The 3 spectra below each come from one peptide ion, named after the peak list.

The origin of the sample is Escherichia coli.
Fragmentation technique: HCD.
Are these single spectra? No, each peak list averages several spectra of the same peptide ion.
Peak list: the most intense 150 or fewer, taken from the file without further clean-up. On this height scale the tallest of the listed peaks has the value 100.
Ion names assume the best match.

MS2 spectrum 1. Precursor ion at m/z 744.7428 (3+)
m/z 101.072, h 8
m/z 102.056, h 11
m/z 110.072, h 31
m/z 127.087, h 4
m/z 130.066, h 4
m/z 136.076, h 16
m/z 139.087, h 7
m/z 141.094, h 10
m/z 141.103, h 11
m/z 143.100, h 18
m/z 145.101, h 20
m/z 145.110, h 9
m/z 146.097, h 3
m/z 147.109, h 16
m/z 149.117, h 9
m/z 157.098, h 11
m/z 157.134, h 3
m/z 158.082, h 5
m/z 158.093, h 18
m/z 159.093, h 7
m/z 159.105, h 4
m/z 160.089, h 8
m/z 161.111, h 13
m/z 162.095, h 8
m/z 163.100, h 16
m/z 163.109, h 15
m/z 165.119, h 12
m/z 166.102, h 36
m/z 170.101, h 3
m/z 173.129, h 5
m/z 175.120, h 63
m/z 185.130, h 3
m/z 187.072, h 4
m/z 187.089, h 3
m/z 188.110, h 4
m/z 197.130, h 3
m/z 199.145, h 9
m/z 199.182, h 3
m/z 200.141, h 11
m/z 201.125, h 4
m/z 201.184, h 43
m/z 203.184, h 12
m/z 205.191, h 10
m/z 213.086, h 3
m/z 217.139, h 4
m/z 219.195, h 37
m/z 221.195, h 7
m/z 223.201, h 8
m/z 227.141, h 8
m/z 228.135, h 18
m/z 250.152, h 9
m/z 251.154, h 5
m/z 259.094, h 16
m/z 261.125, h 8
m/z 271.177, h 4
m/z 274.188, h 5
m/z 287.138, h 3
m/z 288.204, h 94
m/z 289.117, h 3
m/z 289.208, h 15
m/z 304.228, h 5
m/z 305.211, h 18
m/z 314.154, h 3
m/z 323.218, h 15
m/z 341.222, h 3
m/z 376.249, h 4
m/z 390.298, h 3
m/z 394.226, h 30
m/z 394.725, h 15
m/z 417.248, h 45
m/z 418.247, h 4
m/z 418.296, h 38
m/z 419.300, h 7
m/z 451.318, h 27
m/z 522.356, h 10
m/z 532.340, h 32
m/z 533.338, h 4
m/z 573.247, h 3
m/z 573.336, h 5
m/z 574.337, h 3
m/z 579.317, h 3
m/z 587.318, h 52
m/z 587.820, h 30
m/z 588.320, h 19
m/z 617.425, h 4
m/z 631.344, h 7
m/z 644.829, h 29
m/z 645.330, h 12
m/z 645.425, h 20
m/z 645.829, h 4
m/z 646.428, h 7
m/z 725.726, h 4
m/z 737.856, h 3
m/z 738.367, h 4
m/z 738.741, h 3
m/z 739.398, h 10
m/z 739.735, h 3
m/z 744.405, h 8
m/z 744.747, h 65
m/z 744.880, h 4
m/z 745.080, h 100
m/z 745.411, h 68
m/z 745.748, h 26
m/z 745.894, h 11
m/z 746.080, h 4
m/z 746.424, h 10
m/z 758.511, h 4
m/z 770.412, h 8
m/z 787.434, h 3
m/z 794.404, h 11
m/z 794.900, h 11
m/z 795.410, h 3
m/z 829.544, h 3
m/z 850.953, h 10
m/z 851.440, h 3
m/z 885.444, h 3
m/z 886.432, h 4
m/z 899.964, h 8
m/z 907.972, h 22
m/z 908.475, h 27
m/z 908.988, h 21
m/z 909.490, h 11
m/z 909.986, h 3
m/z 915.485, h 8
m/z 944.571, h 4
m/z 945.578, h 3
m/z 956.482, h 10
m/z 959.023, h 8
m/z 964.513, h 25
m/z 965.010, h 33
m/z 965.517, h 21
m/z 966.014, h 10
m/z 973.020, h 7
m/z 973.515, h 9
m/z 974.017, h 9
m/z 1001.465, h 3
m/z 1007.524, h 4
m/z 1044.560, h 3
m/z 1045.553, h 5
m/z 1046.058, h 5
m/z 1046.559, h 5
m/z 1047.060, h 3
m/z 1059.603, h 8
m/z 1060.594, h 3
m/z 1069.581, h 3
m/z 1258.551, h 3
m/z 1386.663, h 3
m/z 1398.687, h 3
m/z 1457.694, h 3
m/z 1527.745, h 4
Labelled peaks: 175.120 -> y_1 +R, 288.204 -> y_2 +I, 417.248 -> y_3 +E, 631.344 -> y_5 +VD, 787.434 -> y_6 +R, 394.226 -> y_6²⁺, 587.318 -> y_10²⁺, 644.829 -> y_11²⁺ +D, 737.856 -> y_13²⁺ +AD, 794.404 -> y_14²⁺ +L, 907.972 -> y_16²⁺ +NL, 418.296 -> b_1 +[iTRAQ8plex]-L, 532.340 -> b_2 +N, 645.425 -> b_3 +L, 758.511 -> b_4 +L, 829.544 -> b_5 +A, 944.571 -> b_6 +D, 1059.603 -> b_7 +D, 973.020 -> b_15²⁺, 158.093 -> y_1-NH3, 271.177 -> y_2-NH3, 770.412 -> y_6-NH3, 885.444 -> y_7-NH3, 956.482 -> y_8-NH3, 1069.581 -> y_9-NH3, 1386.663 -> y_12-NH3, 1457.694 -> y_13-NH3, 964.513 -> b_15-NH3²⁺, 390.298 -> a_1, 617.425 -> a_3, 738.741 -> prec-H2O³⁺, 744.747 -> prec³⁺, 157.134 -> int LA-CO, 173.129 -> int SL-CO, 185.130 -> int LA, 187.072 -> int AD, 200.141 -> int NL-CO, 201.125 -> int SL, 228.135 -> int NL, 341.222 -> int NLL, 102.056 -> immonium E, 305.211 -> tag ion, 289.208 -> y_2 13C, 394.725 -> y_6²⁺ 13C, 418.247 -> y_3 13C, 419.300 -> b_1 13C, 533.338 -> b_2 13C, 587.820 -> y_10²⁺ 13C, 588.320 -> y_10²⁺ 13C2, 645.330 -> y_11²⁺ 13C, 645.829 -> y_11²⁺ 13C2, 646.428 -> b_3 13C, 738.367 -> y_13²⁺ 13C, 745.080 -> prec³⁺ 13C, 745.411 -> prec³⁺ 13C2, 745.748 -> prec³⁺ 13C3, 794.900 -> y_14²⁺ 13C, 795.410 -> y_14²⁺ 13C2, 908.475 -> y_16²⁺ 13C, 908.988 -> y_16²⁺ 13C2, 909.490 -> y_16²⁺ 13C3, 945.578 -> b_6 13C, 965.010 -> b_15-NH3²⁺ 13C, 965.517 -> b_15-NH3²⁺ 13C2, 966.014 -> b_15-NH3²⁺ 13C3, 973.515 -> b_15²⁺ 13C, 974.017 -> b_15²⁺ 13C2, 1060.594 -> b_7 13C
Best candidate: [iTRAQ8plex]-LNLLADDSLADRVDEIR
Posterior probability: 0.99
Modified residues: an iTRAQ 8-plex tag on the N-terminus; Source protein: Chromosome partition protein MukB (mukB, P22523); Protein's organism: Escherichia coli; Order taken from the database: S8-D11, V13-D14

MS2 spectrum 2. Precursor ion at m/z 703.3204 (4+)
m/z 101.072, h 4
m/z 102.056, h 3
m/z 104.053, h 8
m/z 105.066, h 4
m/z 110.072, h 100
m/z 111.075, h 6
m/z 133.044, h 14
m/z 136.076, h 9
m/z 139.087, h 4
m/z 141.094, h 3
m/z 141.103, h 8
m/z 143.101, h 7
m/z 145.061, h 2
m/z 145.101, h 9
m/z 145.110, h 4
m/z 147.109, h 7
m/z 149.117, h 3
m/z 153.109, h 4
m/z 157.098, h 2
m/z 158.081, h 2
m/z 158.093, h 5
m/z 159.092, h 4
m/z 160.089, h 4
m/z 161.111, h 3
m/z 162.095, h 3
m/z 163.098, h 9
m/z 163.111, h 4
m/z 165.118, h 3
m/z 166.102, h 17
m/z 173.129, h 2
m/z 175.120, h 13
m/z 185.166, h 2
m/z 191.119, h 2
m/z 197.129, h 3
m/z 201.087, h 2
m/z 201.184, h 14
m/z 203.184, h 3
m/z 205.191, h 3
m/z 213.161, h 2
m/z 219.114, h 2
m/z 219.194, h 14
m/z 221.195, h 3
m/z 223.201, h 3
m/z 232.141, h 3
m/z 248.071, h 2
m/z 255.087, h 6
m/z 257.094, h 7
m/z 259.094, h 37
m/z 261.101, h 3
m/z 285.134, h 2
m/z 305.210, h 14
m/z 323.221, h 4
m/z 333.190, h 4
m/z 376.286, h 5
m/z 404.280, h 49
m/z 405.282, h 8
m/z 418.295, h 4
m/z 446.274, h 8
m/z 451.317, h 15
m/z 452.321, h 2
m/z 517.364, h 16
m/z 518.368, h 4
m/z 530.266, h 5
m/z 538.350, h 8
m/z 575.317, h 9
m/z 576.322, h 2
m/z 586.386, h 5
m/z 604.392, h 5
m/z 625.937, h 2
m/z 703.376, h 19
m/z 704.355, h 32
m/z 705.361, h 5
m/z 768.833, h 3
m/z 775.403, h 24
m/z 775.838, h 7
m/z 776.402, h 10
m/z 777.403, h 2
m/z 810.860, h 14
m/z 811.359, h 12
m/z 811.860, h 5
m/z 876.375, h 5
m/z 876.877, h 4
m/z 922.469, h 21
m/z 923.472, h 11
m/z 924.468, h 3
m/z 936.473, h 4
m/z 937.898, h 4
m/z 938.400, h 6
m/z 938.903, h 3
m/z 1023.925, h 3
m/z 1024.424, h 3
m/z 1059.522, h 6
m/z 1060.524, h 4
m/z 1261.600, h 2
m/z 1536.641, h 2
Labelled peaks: 175.120 -> y_1 +R, 232.141 -> y_2 +G, 333.190 -> y_3 +T, 446.274 -> y_4 +L, 575.317 -> y_5 +E, 775.403 -> y_7 +AE, 922.469 -> y_8 +F, 1059.522 -> y_9 +H, 530.266 -> y_9²⁺, 1261.600 -> y_11 +AM, 1536.641 -> y_13 +C[Carbamidomethyl]D, 768.833 -> y_13²⁺, 937.898 -> y_17²⁺, 1023.925 -> y_19²⁺ +GN[Deamidated], 404.280 -> b_1 +[iTRAQ8plex]-V, 517.364 -> b_2 +L, 604.392 -> b_3 +S, 936.473 -> b_6 +C[Carbamidomethyl]GN[Deamidated], 810.860 -> b_13²⁺, 876.375 -> b_14²⁺ +M, 158.093 -> y_1-NH3, 586.386 -> b_3-H2O, 376.286 -> a_1, 145.061 -> int GS, 191.119 -> int FA-CO, 201.087 -> int AE, 219.114 -> int FA, 248.071 -> int SC[Carbamidomethyl], 259.094 -> int EE, 285.134 -> int HF, 102.056 -> immonium E, 104.053 -> immonium M, 110.072 -> immonium H, 133.044 -> immonium C(cam), 305.210 -> tag ion, 111.075 -> immonium H 13C, 405.282 -> b_1 13C, 518.368 -> b_2 13C, 576.322 -> y_5 13C, 776.402 -> y_7 13C, 777.403 -> y_7 13C2, 811.359 -> b_13²⁺ 13C, 811.860 -> b_13²⁺ 13C2, 876.877 -> b_14²⁺ 13C, 923.472 -> y_8 13C, 924.468 -> y_8 13C2, 938.400 -> y_17²⁺ 13C, 938.903 -> y_17²⁺ 13C2, 1024.424 -> y_19²⁺ 13C, 1060.524 -> y_9 13C
Best candidate: [iTRAQ8plex]-VLSC[Carbamidomethyl]GN[Deamidated]GGSHC[Carbamidomethyl]DAMHFAEELTGR
Posterior probability: 0.99
Modified residues: an iTRAQ 8-plex tag on the N-terminus, carbamidomethylation on C4, deamidation on N6 and carbamidomethylation on C11; Source protein: Phosphoheptose isomerase (gmhA, P63224); Protein's organism: Escherichia coli; Order taken from the database: G5-N6, G7-H10, C11-D12, A17-E18

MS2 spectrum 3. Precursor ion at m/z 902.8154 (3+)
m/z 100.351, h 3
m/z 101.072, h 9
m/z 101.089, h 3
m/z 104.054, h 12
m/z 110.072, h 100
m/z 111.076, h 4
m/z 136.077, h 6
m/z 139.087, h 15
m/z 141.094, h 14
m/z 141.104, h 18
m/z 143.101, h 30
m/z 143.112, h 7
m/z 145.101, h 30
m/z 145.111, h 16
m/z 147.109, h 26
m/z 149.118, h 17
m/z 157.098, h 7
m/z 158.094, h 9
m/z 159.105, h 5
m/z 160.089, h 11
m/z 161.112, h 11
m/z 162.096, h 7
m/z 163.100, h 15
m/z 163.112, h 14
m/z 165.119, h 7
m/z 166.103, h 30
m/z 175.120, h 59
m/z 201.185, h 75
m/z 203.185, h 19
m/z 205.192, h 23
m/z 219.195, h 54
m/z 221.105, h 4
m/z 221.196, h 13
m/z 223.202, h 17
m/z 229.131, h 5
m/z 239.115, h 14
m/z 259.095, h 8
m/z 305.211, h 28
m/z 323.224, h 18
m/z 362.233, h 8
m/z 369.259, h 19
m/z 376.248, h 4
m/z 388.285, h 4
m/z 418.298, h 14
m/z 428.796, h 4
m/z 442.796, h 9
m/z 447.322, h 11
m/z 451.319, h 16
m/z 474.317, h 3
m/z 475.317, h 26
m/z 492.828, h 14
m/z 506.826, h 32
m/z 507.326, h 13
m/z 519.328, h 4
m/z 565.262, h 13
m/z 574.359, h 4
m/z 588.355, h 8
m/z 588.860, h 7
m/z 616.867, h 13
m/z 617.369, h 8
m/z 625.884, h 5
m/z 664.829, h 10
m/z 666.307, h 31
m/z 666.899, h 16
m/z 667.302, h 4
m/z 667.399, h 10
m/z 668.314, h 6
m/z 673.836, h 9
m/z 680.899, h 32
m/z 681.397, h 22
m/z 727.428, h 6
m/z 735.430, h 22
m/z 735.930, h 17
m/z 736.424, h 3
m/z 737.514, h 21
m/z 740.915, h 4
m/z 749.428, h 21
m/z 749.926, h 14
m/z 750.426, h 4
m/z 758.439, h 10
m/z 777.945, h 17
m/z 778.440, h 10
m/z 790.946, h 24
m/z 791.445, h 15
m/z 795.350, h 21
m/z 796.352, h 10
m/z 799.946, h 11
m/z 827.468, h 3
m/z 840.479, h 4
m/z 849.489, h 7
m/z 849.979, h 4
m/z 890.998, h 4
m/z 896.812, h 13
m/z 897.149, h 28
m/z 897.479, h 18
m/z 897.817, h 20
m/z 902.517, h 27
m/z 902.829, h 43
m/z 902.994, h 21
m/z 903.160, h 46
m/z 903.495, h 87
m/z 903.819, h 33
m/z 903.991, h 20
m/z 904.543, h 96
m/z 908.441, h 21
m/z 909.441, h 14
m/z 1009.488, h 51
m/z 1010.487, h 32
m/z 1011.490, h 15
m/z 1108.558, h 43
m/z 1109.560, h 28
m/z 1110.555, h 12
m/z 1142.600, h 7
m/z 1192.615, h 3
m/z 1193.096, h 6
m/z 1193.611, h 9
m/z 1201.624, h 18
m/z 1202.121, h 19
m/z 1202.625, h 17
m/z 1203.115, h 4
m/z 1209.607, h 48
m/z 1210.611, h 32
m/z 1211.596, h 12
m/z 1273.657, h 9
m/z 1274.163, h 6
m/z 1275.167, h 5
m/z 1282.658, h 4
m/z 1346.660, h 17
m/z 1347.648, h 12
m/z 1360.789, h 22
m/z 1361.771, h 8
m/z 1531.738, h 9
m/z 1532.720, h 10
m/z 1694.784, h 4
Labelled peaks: 175.120 -> y_1 +R, 565.262 -> y_5, 666.307 -> y_6 +T, 795.350 -> y_7 +E, 908.441 -> y_8 +L, 1009.488 -> y_9 +T, 1108.558 -> y_10 +V, 1209.607 -> y_11 +T, 1346.660 -> y_12 +H, 673.836 -> y_12²⁺, 1531.738 -> y_14 +GQ, 1694.784 -> y_15 +Y, 737.514 -> b_1 +[iTRAQ8plex]-K[iTRAQ8plex], 369.259 -> b_1²⁺, 442.796 -> b_2²⁺ +F, 506.826 -> b_3²⁺ +Q, 588.355 -> b_4²⁺ +Y, 616.867 -> b_5²⁺ +G, 1360.789 -> b_6 +Q, 680.899 -> b_6²⁺, 749.428 -> b_7²⁺ +H, 799.946 -> b_8²⁺ +T, 849.489 -> b_9²⁺ +V, 158.094 -> y_1-NH3, 229.131 -> y_2-NH3, 664.829 -> y_12-H2O²⁺, 740.915 -> b_7-NH3²⁺, 790.946 -> b_8-H2O²⁺, 840.479 -> b_9-H2O²⁺, 890.998 -> b_10-H2O²⁺, 896.812 -> prec-H2O³⁺, 897.149 -> prec-NH3³⁺, 902.829 -> prec³⁺, 221.105 -> int HT-H2O, 239.115 -> int HT, 101.072 -> immonium Q, 104.054 -> immonium M, 110.072 -> immonium H, 136.077 -> immonium Y, 305.211 -> tag ion, 111.076 -> immonium H 13C, 507.326 -> b_3²⁺ 13C, 588.860 -> b_4²⁺ 13C, 617.369 -> b_5²⁺ 13C, 667.302 -> y_6 13C, 681.397 -> b_6²⁺ 13C, 749.926 -> b_7²⁺ 13C, 750.426 -> b_7²⁺ 13C2, 791.445 -> b_8-H2O²⁺ 13C, 796.352 -> y_7 13C, 849.979 -> b_9²⁺ 13C, 897.479 -> prec-NH3³⁺ 13C, 897.817 -> prec-NH3³⁺ 13C2, 903.160 -> prec³⁺ 13C, 903.495 -> prec³⁺ 13C2, 903.819 -> prec³⁺ 13C3, 909.441 -> y_8 13C, 1010.487 -> y_9 13C, 1011.490 -> y_9 13C2, 1109.560 -> y_10 13C, 1110.555 -> y_10 13C2, 1210.611 -> y_11 13C, 1211.596 -> y_11 13C2, 1347.648 -> y_12 13C, 1361.771 -> b_6 13C, 1532.720 -> y_14 13C
Best candidate: [iTRAQ8plex]-K[iTRAQ8plex]FQYGQHTVTLETGMMAR
Posterior probability: 0.99
Modified residues: an iTRAQ 8-plex tag on the N-terminus and an iTRAQ 8-plex tag on K1; Source protein: Polyribonucleotide nucleotidyltransferase (pnp, P05055); Protein's organism: Escherichia coli; Order taken from the database: G14-A17